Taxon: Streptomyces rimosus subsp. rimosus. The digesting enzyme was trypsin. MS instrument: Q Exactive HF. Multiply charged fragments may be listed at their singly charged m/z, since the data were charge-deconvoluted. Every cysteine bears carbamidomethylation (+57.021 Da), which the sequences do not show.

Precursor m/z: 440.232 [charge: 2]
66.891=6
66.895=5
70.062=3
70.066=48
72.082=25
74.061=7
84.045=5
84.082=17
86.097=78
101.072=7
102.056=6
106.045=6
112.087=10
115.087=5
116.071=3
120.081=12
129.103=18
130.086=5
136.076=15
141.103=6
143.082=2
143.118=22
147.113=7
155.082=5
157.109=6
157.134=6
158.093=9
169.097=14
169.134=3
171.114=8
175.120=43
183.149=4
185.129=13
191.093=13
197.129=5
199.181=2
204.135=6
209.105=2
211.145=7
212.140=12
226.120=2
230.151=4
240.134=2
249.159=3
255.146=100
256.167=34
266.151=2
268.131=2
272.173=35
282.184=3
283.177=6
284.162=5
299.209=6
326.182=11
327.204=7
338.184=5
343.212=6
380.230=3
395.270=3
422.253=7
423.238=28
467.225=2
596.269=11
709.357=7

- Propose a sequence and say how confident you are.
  {"GIIEEYR": "98%"}

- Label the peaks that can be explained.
  175.12 (y1), 338.18 (y2), 467.23 (y3), 596.27 (y4), 709.36 (y5), 171.11 (b2), 157.11 (y1-H2O), 158.09 (y1-NH3), 143.12 (a2), 84.05 (immonium E-H2O), 86.10 (immonium L/I), 102.06 (immonium E), 112.09 (immonium R-NH3), 136.08 (immonium Y)

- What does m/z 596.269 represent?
  Ion y4 is the peak at m/z 596.269: the last 4 residues (EEYR), charge 1+.